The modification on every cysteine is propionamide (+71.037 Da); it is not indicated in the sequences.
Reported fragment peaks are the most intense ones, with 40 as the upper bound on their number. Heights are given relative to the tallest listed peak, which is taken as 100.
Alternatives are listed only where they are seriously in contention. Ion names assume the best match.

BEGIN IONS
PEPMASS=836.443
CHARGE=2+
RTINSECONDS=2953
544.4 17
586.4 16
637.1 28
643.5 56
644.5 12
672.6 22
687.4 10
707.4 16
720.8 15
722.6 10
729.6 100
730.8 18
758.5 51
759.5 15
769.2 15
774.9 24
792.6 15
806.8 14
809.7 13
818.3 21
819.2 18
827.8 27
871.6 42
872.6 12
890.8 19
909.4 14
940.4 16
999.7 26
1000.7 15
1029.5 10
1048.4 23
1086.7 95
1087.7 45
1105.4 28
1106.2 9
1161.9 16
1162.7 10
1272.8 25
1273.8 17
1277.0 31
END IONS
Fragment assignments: 729.6 (y12++), 1086.7 (y9), 643.5 (y5), 758.5 (y6), 1087.7 (y9 isotope), 871.6 (y7), 637.1 (y10++), 827.8 (prec-H2O++), 999.7 (y8), 1272.8 (y10), 672.6 (y11++), 1273.8 (y10 isotope), 544.4 (y4), 586.4 (b5), 759.5 (y6 isotope), 1000.7 (y8 isotope), 872.6 (y7 isotope), 644.5 (y5 isotope), 1029.5 (b9)
Best hit: VDNAWSQIDVQLKR
ID confidence: firm, 99%
Could also be: none
Elemental formula: C73H118N22O23; Calculated mass: 1670.8740 Da; Explained intensity: 64%; Bonds covered: 9 of 13; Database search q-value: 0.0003; Measured neutral mass: 1670.871 Da

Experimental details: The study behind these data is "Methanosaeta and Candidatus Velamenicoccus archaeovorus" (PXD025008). Metaproteomics of a methanogenic limonene-degrading enrichment culture containing Methanosaeta and the Omnitrophica (OP3) epibiont Candidatus Velamenicoccus archaeovorus, to study its predatory metabolism. Two replicate cultures were split by differential centrifugation into three cell fractions (10kS cells, 100S aggregates, 100S cells), each separated by SDS-PAGE into 10 gel slices. The proteins underwent trypsin digestion. The peptide ions were fragmented by CID; the mass spectrometer was LTQ Orbitrap Velos. Expect fragment mass errors of up to 0.5 m/z.